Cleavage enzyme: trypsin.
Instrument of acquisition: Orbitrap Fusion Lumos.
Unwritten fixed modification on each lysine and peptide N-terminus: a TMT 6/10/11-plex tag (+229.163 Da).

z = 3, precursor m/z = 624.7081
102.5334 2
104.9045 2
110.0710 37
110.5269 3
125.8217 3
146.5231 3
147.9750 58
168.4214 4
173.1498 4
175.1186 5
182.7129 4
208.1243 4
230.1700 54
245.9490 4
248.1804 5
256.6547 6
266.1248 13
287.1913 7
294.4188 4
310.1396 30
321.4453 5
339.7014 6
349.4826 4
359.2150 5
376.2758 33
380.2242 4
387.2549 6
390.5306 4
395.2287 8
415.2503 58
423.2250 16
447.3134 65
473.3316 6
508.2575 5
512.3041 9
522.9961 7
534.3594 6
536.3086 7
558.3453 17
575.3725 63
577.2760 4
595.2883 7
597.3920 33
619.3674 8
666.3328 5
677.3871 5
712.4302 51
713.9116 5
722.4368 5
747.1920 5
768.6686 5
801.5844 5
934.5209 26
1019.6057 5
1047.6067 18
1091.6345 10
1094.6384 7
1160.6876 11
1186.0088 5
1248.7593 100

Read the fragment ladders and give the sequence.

The uncharged mass of the precursor at m/z 624.7081 (3+) is 1871.102 Da.

Take water plus a proton (19.018) as the start and read the y series from the C-terminus:
y1 376.2758: +357.2580 = K(+229.16)
y2 447.3134: +71.0376 = A
y3 575.3725: +128.0591 = Q
y4 712.4302: +137.0577 = H
Beyond the last y ion, up to the whole peptide (MH+): 1159.68 = an unresolved gap

With a proton (1.007) as the starting point, the b ladder from the N-terminus reads:
b1 287.1913: +286.1840 = G with the terminal +229.16
b2 415.2503: +128.0590 = Q
b3 512.3041: +97.0538 = P
b5 722.4368: +210.1327 = possibly L/I + P
b7 934.5209: +212.0841 = possibly D + P
b8 1047.6067: +113.0858 = L/I
b9 1160.6876: +113.0809 = L/I

These singly charged ions give only part of the sequence: GQP{210.1327}{212.0841}LLHQAK. L is written for L/I.

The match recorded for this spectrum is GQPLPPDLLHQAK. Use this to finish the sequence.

- LP: calculated 210.137, observed 210.1327
- PD: calculated 212.080, observed 212.0841
Whole peptide: calculated 1871.103 Da, measured 1871.102.

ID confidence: 99%
Interpreted peaks: imm. H (110.0710) | tag ion (230.1700) | internal-HQ (266.1248) | b1 (287.1913) | internal-PPD (310.1396) | y1 (376.2758) | a2 (387.2549) | b2 (415.2503) | internal-LPPD (423.2250) | y2 (447.3134) | b3 (512.3041) | internal-PPDLL (536.3086) | y3-NH3 (558.3453) | y3 (575.3725) | y4 (712.4302) | b5 (722.4368) | b7 (934.5209) | a8 (1019.6057) | b8 (1047.6067) | b9 (1160.6876)